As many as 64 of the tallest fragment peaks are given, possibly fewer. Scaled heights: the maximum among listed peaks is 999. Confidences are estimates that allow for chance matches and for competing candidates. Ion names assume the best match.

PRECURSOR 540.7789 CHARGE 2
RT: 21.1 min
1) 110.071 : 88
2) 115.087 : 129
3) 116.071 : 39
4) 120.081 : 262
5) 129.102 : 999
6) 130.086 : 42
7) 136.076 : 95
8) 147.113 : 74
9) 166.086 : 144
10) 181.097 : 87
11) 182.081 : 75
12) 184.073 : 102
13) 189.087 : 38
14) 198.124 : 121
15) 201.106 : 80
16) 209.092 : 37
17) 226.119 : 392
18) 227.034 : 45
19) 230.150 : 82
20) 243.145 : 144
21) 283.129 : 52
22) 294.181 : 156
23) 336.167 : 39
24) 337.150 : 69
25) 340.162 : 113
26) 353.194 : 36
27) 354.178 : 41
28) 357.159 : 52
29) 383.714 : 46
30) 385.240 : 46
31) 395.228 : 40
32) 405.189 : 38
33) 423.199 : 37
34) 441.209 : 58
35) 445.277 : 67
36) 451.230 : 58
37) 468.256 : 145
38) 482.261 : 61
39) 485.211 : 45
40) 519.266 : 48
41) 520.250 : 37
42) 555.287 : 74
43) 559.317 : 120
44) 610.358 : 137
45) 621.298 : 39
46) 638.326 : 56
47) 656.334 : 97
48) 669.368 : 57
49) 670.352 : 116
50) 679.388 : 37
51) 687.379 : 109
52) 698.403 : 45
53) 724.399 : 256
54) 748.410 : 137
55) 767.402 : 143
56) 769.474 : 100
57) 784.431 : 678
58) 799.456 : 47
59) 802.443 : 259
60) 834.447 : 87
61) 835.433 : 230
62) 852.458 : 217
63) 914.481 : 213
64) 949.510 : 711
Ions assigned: 166.086 [y1+], 294.181 [y2+], 395.228 [y3+], 482.261 [y4+], 610.358 [y5+], 724.399 [y6+], 852.458 [y7+], 949.510 [y8+], 357.159 [b3+], 834.447 [y7-H2O+], 835.433 [y7-NH3+], 201.106 [a2+], 340.162 [int(PQN)], 445.277 [int(KSTK)], 468.256 [int(PQNK)], 555.287 [int(PQNKS)], 656.334 [int(PQNKST)], 120.081 [F immonium]
Putative peptide: MPQNKSTKF
Confidence in the match: very strong
Lower-ranked matches: none in contention
Molecular formula: C47H77N13O14S
Theoretical neutral mass: 1079.5434 Da
Explained intensity: 35%
Cleavages seen: 8 of 8
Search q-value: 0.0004
Observed mass: 1079.543 Da
Residues whose order the peaks leave open: none

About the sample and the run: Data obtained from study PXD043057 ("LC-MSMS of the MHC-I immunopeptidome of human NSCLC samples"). The sample was obtained from Homo sapiens. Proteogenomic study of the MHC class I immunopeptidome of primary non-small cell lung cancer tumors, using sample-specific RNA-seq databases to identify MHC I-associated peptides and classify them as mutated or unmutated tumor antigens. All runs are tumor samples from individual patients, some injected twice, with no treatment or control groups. No protease step here; the peptides were measured undigested. Instrument: orbitrap.